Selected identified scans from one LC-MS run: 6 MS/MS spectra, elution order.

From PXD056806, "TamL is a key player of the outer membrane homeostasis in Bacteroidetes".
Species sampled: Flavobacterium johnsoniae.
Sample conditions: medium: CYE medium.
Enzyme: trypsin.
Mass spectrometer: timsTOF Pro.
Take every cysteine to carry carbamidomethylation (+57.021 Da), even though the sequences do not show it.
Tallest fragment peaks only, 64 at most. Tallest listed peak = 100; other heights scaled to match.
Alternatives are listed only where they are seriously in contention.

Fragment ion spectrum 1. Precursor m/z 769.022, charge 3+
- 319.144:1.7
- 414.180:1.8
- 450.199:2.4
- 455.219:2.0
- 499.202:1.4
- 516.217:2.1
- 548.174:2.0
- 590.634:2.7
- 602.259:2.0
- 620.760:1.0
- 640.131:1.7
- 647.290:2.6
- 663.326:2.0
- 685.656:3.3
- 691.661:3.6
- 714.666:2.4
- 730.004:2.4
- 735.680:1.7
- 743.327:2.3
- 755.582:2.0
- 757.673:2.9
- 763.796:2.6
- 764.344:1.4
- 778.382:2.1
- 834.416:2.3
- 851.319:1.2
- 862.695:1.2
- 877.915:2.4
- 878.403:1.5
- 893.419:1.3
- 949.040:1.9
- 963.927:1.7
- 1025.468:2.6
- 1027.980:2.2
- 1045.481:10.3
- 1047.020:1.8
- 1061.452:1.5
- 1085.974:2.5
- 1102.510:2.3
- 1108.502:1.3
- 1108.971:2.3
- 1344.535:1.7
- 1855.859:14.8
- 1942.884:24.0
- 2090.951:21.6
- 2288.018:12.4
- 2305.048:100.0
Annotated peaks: 450.20 = b4, 663.33 = y11^2+, 877.92 = y15^2+, 1045.48 = y18^2+, 1102.51 = y19^2+, 1855.86 = y16, 1942.88 = y17, 2305.05 = precursor
First choice: TNFSTSDNINYRDGDKQSSR - 90%
Monoisotopic mass: 2304.0367 Da | Cleavages seen: 6 of 19 | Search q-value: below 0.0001

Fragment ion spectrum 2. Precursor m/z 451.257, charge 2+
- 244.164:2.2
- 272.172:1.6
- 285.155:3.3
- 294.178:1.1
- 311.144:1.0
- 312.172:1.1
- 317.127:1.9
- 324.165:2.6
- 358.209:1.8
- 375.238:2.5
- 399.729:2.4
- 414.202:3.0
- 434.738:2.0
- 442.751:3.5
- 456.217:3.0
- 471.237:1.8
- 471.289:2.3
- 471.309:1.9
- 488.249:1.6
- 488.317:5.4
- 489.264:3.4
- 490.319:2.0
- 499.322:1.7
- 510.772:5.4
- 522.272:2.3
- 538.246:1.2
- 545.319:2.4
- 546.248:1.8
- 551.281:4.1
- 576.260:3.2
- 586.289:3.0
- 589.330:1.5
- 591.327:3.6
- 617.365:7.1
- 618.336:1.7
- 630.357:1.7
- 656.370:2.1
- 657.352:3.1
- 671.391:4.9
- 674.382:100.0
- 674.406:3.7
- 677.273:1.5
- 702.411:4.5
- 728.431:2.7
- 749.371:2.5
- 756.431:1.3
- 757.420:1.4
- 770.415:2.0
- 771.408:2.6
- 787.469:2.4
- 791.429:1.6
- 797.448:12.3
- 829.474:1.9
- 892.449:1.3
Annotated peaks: 285.16 = b3, 358.21 = y3-17, 375.24 = y3, 414.20 = b4, 442.75 = precursor-17^2+, 471.29 = y4-17, 488.32 = y4, 617.37 = y5, 656.37 = y6-18, 657.35 = y6-17, 674.38 = y6, 787.47 = y7
First choice: NIGEITVR - 99%
Monoisotopic mass: 900.5029 Da | Cleavages seen: 5 of 7 | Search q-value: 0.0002

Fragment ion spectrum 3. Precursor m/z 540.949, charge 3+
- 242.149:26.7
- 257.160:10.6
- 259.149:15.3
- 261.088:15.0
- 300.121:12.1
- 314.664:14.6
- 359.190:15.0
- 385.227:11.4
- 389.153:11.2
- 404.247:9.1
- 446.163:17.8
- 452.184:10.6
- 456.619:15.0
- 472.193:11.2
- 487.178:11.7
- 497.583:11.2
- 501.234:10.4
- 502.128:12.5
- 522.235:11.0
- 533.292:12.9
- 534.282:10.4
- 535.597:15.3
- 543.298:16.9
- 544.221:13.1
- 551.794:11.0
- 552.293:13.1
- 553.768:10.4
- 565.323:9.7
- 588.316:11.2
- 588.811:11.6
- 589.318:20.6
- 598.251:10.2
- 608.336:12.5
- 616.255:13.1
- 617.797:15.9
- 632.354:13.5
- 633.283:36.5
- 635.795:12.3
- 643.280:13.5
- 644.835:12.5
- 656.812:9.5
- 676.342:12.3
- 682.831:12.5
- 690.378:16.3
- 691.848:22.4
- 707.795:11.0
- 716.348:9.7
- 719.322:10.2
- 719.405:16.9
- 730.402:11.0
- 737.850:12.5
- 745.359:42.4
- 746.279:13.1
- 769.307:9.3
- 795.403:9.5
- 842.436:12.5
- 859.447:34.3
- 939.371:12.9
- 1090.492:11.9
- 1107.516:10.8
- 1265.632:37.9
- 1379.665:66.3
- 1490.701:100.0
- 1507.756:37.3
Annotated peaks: 242.15 = b2, 257.16 = y2-18, 487.18 = internal NEDQ, 501.23 = y4-18, 551.79 = b9^2+, 552.29 = b9^2+ 13C, 616.26 = y5-17, 633.28 = y5, 737.85 = b12^2+, 745.36 = b6-17, 842.44 = y7-17, 859.45 = y7, 1265.63 = y10, 1379.67 = y11, 1490.70 = y12-17, 1507.76 = y12
First choice: LQNYDKLLNEDQK - 99%
Monoisotopic mass: 1619.8155 Da | Cleavages seen: 7 of 12 | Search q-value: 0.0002

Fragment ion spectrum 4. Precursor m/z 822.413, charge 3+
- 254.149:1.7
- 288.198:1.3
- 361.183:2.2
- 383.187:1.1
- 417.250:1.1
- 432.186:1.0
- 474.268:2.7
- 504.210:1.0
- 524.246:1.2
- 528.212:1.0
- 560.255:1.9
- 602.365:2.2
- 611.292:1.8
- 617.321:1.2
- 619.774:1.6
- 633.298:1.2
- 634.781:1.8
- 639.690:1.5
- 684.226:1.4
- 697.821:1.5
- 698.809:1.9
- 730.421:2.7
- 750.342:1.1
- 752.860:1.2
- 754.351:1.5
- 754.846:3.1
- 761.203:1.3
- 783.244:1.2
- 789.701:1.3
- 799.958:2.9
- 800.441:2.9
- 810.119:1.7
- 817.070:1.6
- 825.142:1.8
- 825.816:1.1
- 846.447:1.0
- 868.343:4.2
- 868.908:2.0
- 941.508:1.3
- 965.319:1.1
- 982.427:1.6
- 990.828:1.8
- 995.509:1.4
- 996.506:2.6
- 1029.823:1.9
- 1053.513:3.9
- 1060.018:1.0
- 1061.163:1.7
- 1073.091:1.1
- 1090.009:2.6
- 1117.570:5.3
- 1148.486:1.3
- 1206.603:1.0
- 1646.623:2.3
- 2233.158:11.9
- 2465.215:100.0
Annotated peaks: 288.20 = y2, 417.25 = y3, 474.27 = y4, 602.37 = y5, 730.42 = y6, 754.35 = b12^2+, 868.34 = b7, 941.51 = y8-17, 995.51 = y16^2+, 2233.16 = y18, 2465.22 = precursor
First choice: TMKDYNDIHFELIDQKGEIR - 90%
Monoisotopic mass: 2464.2057 Da | Cleavages seen: 9 of 19 | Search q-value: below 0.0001

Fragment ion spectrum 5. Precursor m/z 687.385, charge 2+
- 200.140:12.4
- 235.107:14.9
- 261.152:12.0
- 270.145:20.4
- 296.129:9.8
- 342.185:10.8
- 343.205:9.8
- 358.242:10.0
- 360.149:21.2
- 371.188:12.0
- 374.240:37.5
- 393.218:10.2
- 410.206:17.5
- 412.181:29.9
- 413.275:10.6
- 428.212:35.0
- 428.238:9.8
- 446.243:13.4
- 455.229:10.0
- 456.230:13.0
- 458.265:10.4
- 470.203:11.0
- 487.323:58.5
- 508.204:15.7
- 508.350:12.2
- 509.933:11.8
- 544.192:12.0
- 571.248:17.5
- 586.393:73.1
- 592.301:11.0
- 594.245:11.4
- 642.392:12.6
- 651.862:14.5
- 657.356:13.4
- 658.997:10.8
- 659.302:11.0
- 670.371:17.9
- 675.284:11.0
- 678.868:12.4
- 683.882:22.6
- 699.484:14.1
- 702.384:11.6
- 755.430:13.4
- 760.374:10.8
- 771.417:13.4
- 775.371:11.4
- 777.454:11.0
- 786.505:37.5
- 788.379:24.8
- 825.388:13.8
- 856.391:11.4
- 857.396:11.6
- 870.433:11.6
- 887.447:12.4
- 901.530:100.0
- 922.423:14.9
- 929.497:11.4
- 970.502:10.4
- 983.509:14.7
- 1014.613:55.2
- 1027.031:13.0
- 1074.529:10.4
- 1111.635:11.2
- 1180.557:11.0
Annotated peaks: 261.15 = y2, 360.15 = b4, 374.24 = y3, 413.28 = internal SLVI, 455.23 = b5-18, 487.32 = y4, 586.39 = y5, 651.86 = y12^2+, 675.28 = b7, 678.87 = precursor-17^2+, 699.48 = y6, 786.51 = y7, 788.38 = b8, 870.43 = b9-17, 887.45 = b9, 901.53 = y8, 983.51 = b10-17, 1014.61 = y9, 1111.64 = y10-17
First choice: ASSNLDSLVIINK - 99%
Monoisotopic mass: 1372.7562 Da | Cleavages seen: 9 of 12 | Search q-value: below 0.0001

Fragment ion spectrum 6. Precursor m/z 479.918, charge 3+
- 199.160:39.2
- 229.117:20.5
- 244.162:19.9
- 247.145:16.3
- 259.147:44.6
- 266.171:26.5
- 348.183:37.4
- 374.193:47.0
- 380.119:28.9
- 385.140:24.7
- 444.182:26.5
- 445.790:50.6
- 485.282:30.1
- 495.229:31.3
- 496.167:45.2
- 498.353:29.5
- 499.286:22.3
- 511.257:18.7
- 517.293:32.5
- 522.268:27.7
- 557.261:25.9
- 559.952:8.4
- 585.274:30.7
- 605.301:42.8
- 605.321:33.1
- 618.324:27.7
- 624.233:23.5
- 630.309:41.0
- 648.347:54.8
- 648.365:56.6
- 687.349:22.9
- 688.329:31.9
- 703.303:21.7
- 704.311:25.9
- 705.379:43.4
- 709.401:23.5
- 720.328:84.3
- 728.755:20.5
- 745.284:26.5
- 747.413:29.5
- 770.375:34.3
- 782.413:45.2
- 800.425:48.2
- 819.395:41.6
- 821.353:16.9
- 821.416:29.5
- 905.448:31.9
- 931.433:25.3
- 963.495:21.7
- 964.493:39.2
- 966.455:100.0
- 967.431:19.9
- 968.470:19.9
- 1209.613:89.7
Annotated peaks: 229.12 = b2, 244.16 = y2, 444.18 = internal GDRD, 605.32 = y10^2+, 630.31 = y5, 687.35 = y6, 782.41 = y7-18, 800.43 = y7, 905.45 = b8-18, 963.50 = y8, 1209.61 = y10
First choice: DLFVYLGDRDPK - 99%
Monoisotopic mass: 1436.7300 Da | Cleavages seen: 6 of 11 | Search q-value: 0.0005